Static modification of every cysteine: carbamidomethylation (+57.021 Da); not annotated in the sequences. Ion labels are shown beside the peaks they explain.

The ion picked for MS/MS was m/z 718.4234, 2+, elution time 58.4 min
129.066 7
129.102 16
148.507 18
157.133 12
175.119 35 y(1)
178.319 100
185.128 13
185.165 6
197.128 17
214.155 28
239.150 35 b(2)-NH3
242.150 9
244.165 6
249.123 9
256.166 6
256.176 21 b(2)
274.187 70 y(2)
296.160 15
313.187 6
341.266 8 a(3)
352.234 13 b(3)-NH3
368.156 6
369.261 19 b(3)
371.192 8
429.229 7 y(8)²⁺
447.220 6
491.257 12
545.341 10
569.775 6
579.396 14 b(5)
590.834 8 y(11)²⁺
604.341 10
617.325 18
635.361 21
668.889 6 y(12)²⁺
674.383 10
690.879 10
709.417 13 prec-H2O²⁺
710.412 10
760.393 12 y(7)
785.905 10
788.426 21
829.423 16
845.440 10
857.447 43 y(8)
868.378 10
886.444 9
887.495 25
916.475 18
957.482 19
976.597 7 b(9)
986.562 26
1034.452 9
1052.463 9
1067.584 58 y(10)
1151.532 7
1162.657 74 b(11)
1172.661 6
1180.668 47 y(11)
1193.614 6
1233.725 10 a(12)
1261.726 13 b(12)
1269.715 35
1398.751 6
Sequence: VRLPLPTAQGEVR - 99%
Formula: C63H110N20O18
Precursor mass error: +1.1 ppm
Share of listed intensity explained: 45%
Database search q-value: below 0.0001
Precursor neutral mass: 1434.832 Da
Order taken from the database: P4-L5, T7-Q9, G10-E11

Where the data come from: Recorded for this sample: organism: Homo sapiens; method: Orbitrap Fusion Lumos, trypsin digest, EThcD. The protease used was trypsin. The method of fragmentation was HCD.